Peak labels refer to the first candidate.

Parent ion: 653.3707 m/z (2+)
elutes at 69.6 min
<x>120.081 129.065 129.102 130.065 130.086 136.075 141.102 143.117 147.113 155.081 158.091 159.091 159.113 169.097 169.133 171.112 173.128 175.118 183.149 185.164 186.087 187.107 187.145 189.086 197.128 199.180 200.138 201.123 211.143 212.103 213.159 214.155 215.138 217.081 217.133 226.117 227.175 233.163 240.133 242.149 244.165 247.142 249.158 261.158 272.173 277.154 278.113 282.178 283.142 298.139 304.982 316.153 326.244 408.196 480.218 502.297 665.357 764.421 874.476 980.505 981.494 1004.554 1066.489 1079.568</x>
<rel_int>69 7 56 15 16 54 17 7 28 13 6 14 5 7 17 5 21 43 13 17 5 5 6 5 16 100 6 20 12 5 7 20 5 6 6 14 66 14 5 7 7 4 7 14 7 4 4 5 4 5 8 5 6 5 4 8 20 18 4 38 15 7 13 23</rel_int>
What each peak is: {"147.11": "y1", "502.30": "y4", "665.36": "y5", "764.42": "y6", "980.51": "y8", "1079.57": "y9", "227.18": "b2", "326.24": "b3", "129.10": "y1-H2O", "130.09": "y1-NH3", "199.18": "a2", "136.08": "imm(Y)"}
Leading candidate: LLVSEVYNQLK
Certainty: near certain
PTMs: none; Molecular formula: C60H100N14O18; Theoretical neutral mass: 1304.7340 Da; Precursor mass error: -5.5 ppm; Backbone bonds with an ion: 6 of 10; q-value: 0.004; Measured neutral mass: 1304.727 Da

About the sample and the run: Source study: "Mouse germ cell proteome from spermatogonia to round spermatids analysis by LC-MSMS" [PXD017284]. Organism: Mus musculus. Sample details: material: male germ cells; fraction: fraction 5. enzyme=trypsin. Fragmentation by HCD; spectra measured on Q Exactive HF.